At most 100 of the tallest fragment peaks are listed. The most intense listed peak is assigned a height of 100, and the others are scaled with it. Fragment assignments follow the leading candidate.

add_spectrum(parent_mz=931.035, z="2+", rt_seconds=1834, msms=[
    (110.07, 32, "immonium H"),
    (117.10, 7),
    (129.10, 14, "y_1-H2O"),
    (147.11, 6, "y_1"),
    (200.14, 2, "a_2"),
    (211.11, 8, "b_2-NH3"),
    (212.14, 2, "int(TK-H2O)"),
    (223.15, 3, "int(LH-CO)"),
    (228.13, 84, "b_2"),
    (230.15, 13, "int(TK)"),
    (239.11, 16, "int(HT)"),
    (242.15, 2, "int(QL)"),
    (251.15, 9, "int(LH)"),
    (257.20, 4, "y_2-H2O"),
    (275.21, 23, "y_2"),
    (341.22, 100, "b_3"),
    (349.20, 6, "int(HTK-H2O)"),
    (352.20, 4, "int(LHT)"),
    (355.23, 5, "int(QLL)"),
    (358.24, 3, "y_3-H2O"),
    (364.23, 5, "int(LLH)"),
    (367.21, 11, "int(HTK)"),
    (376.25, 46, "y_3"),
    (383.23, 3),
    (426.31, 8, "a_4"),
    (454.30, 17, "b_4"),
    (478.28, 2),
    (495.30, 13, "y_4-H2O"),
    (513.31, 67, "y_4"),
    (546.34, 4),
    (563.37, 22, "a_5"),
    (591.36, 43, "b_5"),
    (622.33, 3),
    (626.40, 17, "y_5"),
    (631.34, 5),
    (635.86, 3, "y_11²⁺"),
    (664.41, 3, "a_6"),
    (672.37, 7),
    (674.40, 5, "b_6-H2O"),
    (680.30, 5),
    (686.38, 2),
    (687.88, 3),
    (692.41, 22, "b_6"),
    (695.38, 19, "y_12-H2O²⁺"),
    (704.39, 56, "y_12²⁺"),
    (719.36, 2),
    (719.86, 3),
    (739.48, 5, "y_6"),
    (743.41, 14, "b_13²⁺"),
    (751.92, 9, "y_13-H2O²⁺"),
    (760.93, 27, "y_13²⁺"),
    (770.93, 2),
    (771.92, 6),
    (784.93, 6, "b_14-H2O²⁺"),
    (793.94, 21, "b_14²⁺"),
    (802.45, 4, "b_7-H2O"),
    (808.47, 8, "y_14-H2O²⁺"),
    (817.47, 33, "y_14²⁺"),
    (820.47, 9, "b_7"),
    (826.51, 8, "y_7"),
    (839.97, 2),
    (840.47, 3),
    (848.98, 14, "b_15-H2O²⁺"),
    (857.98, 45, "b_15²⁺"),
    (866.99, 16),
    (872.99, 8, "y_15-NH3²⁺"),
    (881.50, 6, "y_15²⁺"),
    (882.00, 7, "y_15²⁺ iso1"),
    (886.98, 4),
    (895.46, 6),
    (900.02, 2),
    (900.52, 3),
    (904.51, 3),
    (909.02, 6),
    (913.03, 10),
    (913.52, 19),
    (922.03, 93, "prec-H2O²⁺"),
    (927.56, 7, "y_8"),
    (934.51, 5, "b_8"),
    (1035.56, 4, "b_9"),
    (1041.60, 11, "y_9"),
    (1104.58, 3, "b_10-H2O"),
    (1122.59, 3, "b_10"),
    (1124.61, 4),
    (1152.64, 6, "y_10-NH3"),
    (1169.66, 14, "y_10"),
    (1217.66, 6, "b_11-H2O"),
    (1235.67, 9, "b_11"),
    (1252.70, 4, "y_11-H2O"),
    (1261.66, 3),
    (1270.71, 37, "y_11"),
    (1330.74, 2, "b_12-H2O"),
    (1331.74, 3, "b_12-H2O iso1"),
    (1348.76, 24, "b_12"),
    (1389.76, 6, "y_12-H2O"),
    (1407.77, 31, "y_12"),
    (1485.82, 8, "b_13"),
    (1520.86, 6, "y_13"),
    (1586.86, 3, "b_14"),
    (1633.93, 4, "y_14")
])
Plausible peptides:
#1 VQLLHTQNTSLIHTKK	firm, 99%
Modifications: none
Theoretical neutral mass: 1860.0581 Da
Explained intensity: 90%
Bonds covered: 15 of 15
Protein: Myosin-3 (MYH3, P11055)
Protein's organism: Homo sapiens
Observed mass: 1860.055 Da
Order not shown by the fragments: none

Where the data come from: The sample was prepared from Homo sapiens. Enzyme: trypsin. The fragments were produced by HCD.